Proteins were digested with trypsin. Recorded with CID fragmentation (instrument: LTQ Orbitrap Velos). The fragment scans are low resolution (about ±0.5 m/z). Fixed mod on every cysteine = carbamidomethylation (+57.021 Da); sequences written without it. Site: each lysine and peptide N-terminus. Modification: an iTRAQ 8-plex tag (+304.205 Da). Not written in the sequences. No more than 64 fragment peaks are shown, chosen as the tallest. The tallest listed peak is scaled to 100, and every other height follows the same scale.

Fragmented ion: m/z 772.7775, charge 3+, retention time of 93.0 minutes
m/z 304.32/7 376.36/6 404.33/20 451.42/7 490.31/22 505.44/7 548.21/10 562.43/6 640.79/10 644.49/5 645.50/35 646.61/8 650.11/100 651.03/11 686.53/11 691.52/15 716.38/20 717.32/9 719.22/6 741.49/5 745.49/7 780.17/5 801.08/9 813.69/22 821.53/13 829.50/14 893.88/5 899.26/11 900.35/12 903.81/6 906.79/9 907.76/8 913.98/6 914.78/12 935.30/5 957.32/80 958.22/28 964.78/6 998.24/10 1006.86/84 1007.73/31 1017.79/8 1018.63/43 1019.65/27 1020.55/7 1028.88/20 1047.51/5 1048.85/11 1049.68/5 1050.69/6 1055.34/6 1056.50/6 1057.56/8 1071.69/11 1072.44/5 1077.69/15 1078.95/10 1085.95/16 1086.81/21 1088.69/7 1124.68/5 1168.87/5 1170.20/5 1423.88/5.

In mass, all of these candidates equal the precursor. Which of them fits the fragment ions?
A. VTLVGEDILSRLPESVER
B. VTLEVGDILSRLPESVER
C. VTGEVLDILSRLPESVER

VTGEVLDILSRLPESVER (C).

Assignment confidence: good
Peak annotations:
* 650.11 = y11^2+
* 1006.86 = b16^2+
* 957.32 = y17^2+
* 1018.63 = b7
* 1019.65 = b7 isotope
* 490.31 = y4
* 813.69 = y14^2+
* 716.38 = y6
* 404.33 = b1
* 691.52 = b4
* 829.50 = y7
* 1071.69 = b17^2+
* 998.24 = b16-H2O^2+
* 801.08 = b12^2+
* 906.79 = y16^2+
* 717.32 = y6 isotope
* 505.44 = b2
* 304.32 = y2
* 376.36 = a1
* 562.43 = b3